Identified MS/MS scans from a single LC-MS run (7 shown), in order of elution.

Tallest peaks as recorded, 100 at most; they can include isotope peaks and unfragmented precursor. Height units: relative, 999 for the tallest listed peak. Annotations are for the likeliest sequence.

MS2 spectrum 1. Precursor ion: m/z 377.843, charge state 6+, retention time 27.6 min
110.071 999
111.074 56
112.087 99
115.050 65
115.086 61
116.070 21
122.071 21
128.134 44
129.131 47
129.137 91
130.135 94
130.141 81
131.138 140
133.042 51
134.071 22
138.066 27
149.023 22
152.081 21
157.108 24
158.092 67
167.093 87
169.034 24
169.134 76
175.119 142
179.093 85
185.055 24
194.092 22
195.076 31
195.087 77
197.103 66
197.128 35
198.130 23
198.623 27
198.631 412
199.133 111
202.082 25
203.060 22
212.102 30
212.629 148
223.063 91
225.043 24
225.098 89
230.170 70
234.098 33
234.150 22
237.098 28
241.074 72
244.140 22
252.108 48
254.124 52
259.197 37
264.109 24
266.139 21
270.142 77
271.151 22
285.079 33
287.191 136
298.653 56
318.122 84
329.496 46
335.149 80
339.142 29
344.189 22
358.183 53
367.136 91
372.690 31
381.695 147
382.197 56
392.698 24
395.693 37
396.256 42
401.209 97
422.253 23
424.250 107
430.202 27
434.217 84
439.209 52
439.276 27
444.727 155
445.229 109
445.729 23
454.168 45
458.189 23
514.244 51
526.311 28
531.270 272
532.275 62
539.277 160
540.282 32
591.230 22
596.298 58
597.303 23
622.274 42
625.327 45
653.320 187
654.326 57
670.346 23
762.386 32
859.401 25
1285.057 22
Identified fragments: 175.119 y1 +R; 335.149 y2 +C(+57.02); 434.217 y3 +V; 531.270 y4 +P; 266.139 y4^2; 344.189 y5^2 +R; 401.209 y6^2 +N; 444.727 y7^2 +S; 287.191 b1 +(+229.16)-G; 424.250 b2 +H; 212.629 b2^2; 539.277 b3 +D; 270.142 b3^2; 596.298 b4 +G; 298.653 b4^2; 653.320 b5 +G; 395.693 b6^2 +H; 439.209 b7^2 +S; 622.274 b11^2; 157.108 y1-H2O; 158.092 y1-NH3; 318.122 y2-NH3; 514.244 y4-NH3; 670.346 y5-NH3; 392.698 y6-NH3^2; 859.401 b7-H2O; 430.202 b7-H2O^2; 259.197 a1; 396.256 a2; 625.327 a5; 115.050 int. GG; 167.093 int. GH-CO; 169.134 int. PV-CO; 195.087 int. GH; 197.103 int. HS-CO; 197.128 int. PV; 202.082 int. SN; 225.098 int. HS; 252.108 int. GGH; 271.151 int. NR; 339.142 int. GGHS; 358.183 int. SNR; 367.136 int. HDGG; 110.071 immonium H; 112.087 immonium R-NH3; 133.042 immonium C(cam); 230.170 whole tag; 128.134 reporter ion; 129.131 reporter ion; 129.137 reporter ion; 130.135 reporter ion; 130.141 reporter ion; 131.138 reporter ion; 111.074 immonium H isotope; 445.229 y7^2 isotope; 445.729 y7^2 2nd isotope; 532.275 y4 isotope; 540.282 b3 isotope; 597.303 b4 isotope; 654.326 b5 isotope
Call: (+229.16)-GHDGGHSHGGDMSNRPVC(+57.02)R
Estimated confidence: 0.99

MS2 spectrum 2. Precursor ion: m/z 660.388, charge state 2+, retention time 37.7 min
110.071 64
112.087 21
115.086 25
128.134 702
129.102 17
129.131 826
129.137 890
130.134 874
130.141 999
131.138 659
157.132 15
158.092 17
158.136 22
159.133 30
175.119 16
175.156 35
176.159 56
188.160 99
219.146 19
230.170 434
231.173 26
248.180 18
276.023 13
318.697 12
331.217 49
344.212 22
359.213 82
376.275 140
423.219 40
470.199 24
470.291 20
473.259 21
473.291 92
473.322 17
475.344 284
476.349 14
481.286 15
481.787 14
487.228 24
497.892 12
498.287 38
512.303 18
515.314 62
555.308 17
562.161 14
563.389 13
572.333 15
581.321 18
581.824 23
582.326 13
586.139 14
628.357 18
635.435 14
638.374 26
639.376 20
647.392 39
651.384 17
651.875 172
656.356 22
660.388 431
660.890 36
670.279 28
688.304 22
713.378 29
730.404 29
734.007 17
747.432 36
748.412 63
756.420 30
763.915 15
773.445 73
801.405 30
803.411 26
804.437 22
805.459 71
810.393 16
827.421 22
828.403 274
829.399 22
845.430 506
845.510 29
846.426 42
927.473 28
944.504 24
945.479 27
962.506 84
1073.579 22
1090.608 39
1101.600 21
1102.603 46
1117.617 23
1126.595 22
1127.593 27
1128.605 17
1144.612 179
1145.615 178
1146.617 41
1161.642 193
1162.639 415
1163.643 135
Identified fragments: 376.275 y1 +K(+229.16); 475.344 y2 +V; 647.392 y4 +GD; 805.459 y6 +GT; 481.286 y7^2 +R; 359.213 b1 +(+229.16)-E; 515.314 b2 +R; 572.333 b3 +G; 730.404 b5 +TG; 845.430 b6 +D; 423.219 b6^2; 944.504 b7 +V; 498.287 b2-NH3; 555.308 b3-NH3; 656.356 b4-NH3; 713.378 b5-NH3; 827.421 b6-H2O; 828.403 b6-NH3; 927.473 b7-NH3; 331.217 a1; 651.384 prec-H2O^2; 651.875 prec-NH3^2; 660.388 prec^2; 112.087 immonium R-NH3; 230.170 whole tag; 128.134 reporter ion; 129.131 reporter ion; 129.137 reporter ion; 130.134 reporter ion; 130.141 reporter ion; 131.138 reporter ion; 231.173 whole tag isotope; 476.349 y2 isotope; 481.787 y7^2 isotope; 660.890 prec^2 isotope; 829.399 b6-NH3 isotope; 846.426 b6 isotope
Call: (+229.16)-ERGTGDVK(+229.16)
Estimated confidence: 0.99

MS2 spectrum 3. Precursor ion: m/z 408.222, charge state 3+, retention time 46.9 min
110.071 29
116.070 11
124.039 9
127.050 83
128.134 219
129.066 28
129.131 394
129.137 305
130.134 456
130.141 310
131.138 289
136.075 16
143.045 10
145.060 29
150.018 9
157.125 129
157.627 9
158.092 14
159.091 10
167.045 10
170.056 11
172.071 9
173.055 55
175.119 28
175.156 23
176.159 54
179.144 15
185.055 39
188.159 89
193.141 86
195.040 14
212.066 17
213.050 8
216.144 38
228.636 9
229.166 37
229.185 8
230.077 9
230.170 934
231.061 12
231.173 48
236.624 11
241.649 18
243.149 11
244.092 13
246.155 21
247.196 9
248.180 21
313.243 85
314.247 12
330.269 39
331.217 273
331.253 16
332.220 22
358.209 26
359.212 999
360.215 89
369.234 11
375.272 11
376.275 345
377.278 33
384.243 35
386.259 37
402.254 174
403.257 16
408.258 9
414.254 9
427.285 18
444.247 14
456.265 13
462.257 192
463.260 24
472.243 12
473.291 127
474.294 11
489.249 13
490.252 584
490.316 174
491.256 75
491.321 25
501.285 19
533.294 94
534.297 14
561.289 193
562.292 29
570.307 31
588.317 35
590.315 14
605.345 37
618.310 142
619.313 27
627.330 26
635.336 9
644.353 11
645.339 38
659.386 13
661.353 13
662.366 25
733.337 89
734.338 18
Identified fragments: 376.275 y1 +K(+229.16); 490.316 y2 +N; 605.345 y3 +D; 662.366 y4 +G; 359.212 b1 +(+229.16)-E; 490.252 b2 +M; 561.289 b3 +A; 618.310 b4 +G; 733.337 b5 +D; 473.291 y2-NH3; 588.317 y3-NH3; 644.353 y4-H2O; 645.339 y4-NH3; 472.243 b2-H2O; 331.217 a1; 462.257 a2; 533.294 a3; 590.315 a4; 129.066 int. AG; 145.060 int. GD-CO; 173.055 int. GD; 230.077 int. DN; 244.092 int. AGD; 230.170 whole tag; 128.134 reporter ion; 129.131 reporter ion; 129.137 reporter ion; 130.134 reporter ion; 130.141 reporter ion; 131.138 reporter ion; 231.173 whole tag isotope; 332.220 a1 isotope; 360.215 b1 isotope; 377.278 y1 isotope; 463.260 a2 isotope; 474.294 y2-NH3 isotope; 491.256 b2 isotope; 491.321 y2 isotope; 534.297 a3 isotope; 562.292 b3 isotope; 619.313 b4 isotope; 734.338 b5 isotope
Call: (+229.16)-EMAGDNK(+229.16)
Estimated confidence: 0.99

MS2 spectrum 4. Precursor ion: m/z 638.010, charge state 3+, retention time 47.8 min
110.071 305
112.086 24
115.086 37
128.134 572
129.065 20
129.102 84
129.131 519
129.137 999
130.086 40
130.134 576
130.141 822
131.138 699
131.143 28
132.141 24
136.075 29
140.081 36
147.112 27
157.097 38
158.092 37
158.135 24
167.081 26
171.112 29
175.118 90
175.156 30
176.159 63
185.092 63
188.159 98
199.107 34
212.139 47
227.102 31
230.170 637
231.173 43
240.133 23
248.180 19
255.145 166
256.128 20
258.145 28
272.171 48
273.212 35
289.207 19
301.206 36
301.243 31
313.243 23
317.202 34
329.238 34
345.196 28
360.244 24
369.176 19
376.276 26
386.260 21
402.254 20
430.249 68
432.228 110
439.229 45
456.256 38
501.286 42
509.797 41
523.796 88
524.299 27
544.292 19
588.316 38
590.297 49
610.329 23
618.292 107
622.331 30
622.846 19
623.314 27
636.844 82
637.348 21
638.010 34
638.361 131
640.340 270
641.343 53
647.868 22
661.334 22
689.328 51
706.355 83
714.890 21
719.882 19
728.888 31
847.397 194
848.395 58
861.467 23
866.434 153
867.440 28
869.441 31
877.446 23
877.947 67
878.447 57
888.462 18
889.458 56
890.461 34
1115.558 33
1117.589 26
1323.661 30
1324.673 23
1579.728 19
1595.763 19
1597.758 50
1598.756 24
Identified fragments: 175.118 y1 +R; 272.171 y2 +P; 456.256 y4 +PS; 640.340 y6 +PS; 866.434 y8 +PE; 647.868 y10^2 +AK(+229.16); 317.202 b1 +(+229.16)-S; 432.228 b2 +D; 618.292 b4 +GE; 689.328 b5 +A; 523.796 b6^2 +K(+229.16); 728.888 b10^2; 158.092 y1-NH3; 255.145 y2-NH3; 439.229 y4-NH3; 622.331 y6-H2O; 623.314 y6-NH3; 719.882 b10-H2O^2; 289.207 a1; 590.297 a4; 661.334 a5; 638.010 prec^3; 369.176 int. PSPS; 112.086 immonium R-NH3; 230.170 whole tag; 128.134 reporter ion; 129.131 reporter ion; 129.137 reporter ion; 130.134 reporter ion; 130.141 reporter ion; 131.138 reporter ion; 131.143 reporter ion; 132.141 reporter ion isotope; 231.173 whole tag isotope; 524.299 b6^2 isotope; 641.343 y6 isotope; 867.440 y8 isotope
Call: (+229.16)-SDGEAK(+229.16)PEPSPSPR
Estimated confidence: 0.99

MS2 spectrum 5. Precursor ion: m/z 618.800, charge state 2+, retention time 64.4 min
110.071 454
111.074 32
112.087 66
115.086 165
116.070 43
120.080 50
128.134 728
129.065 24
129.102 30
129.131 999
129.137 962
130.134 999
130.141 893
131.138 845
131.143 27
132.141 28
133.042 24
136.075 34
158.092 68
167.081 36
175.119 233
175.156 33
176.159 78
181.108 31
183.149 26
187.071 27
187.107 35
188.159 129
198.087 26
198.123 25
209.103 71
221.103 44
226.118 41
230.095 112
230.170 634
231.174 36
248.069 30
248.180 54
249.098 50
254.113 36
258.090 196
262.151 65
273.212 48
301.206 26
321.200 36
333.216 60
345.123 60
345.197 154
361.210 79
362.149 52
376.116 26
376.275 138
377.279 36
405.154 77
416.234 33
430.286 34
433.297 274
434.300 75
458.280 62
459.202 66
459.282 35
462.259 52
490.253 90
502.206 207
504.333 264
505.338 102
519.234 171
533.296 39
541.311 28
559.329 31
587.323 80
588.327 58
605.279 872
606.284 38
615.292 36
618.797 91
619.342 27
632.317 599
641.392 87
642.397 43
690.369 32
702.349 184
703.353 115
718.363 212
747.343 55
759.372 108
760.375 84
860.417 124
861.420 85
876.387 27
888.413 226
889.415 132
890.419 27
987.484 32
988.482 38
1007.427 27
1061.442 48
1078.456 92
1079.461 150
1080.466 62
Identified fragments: 175.119 y1 +R; 262.151 y2 +S; 519.234 y4 +PC(+57.02); 632.317 y5 +I; 747.343 y6 +D; 876.387 y7 +E; 361.210 b1 +(+229.16)-M; 490.253 b2 +E; 605.279 b3 +D; 718.363 b4 +I; 158.092 y1-NH3; 405.154 y3-NH3; 502.206 y4-NH3; 615.292 y5-NH3; 333.216 a1; 462.259 a2; 690.369 a4; 618.797 prec^2; 345.123 int. PC(+57.02)S; 112.087 immonium R-NH3; 133.042 immonium C(cam); 230.170 whole tag; 128.134 reporter ion; 129.131 reporter ion; 129.137 reporter ion; 130.134 reporter ion; 130.141 reporter ion; 131.138 reporter ion; 131.143 reporter ion; 132.141 reporter ion isotope; 231.174 whole tag isotope; 606.284 b3 isotope
Call: (+229.16)-MEDIPC(+57.02)SR
Estimated confidence: 0.99
Another precursor seems to contribute: (+229.16)-DLEDGEVPQHAGK(+229.16) (3+), giving 376.275 y1; 433.297 y2; 458.280 b2; 504.333 y3; 587.323 b3; 641.392 y4; 702.349 b4; 759.372 b5; 888.413 b6; 987.484 b7

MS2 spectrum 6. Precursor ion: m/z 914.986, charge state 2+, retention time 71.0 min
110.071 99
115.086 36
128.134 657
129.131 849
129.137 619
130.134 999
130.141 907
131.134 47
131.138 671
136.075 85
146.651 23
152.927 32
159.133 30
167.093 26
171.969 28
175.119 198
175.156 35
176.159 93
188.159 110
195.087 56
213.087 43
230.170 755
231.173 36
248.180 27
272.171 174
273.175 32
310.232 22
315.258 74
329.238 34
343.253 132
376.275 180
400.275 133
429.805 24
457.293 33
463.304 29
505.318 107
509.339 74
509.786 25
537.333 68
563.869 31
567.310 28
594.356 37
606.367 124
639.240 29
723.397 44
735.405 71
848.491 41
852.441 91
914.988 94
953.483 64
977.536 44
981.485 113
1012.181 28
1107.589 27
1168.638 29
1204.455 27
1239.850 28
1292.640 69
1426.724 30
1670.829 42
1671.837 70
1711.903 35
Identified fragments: 376.275 y1 +K(+229.16); 505.318 y2 +E; 606.367 y3 +T; 735.405 y4 +E; 848.491 y5 +L; 977.536 y6 +E; 1292.640 y9 +GEE; 343.253 b1 +(+229.16)-L; 400.275 b2 +G; 537.333 b3 +H; 594.356 b4 +G; 723.397 b5 +E; 852.441 b6 +E; 981.485 b7 +E; 315.258 a1; 509.339 a3; 953.483 a7; 914.988 prec^2; 110.071 immonium H; 230.170 whole tag; 128.134 reporter ion; 129.131 reporter ion; 129.137 reporter ion; 130.134 reporter ion; 130.141 reporter ion; 131.134 reporter ion; 131.138 reporter ion; 231.173 whole tag isotope
Call: (+229.16)-LGHGEEELETEK(+229.16)
Estimated confidence: 0.99

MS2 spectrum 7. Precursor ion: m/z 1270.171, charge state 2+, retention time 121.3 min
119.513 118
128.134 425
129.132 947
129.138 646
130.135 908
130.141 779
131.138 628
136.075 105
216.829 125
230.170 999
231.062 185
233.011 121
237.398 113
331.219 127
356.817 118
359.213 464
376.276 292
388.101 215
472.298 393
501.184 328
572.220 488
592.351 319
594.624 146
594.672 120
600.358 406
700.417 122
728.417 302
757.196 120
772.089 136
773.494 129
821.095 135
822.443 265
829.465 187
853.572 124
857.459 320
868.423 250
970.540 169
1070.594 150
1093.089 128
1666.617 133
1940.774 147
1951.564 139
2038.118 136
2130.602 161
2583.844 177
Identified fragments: 376.276 y1 +K(+229.16); 592.351 y3 +SE; 822.443 y5 +TE; 359.213 b1 +(+229.16)-E; 472.298 b2 +L; 600.358 b3 +Q; 728.417 b4 +Q; 857.459 b5 +E; 970.540 b6 +L; 331.219 a1; 700.417 a4; 829.465 a5; 136.075 immonium Y; 230.170 whole tag; 128.134 reporter ion; 129.132 reporter ion; 129.138 reporter ion; 130.135 reporter ion; 130.141 reporter ion; 131.138 reporter ion
Call: (+229.16)-ELQQELQEYEVVTESEK(+229.16)
Estimated confidence: 0.90

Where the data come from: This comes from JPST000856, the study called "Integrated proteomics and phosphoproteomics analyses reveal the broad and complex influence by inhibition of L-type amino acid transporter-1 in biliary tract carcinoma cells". Taxonomy: Homo sapiens. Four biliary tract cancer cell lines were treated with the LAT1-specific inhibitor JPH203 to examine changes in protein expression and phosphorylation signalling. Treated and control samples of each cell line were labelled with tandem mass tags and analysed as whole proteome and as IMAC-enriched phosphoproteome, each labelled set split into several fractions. Experimental condition: strain: KKU-100; material: biliary tract cancer cells; extract: whole proteome. The protease here was trypsin. These spectra were measured on Q Exactive.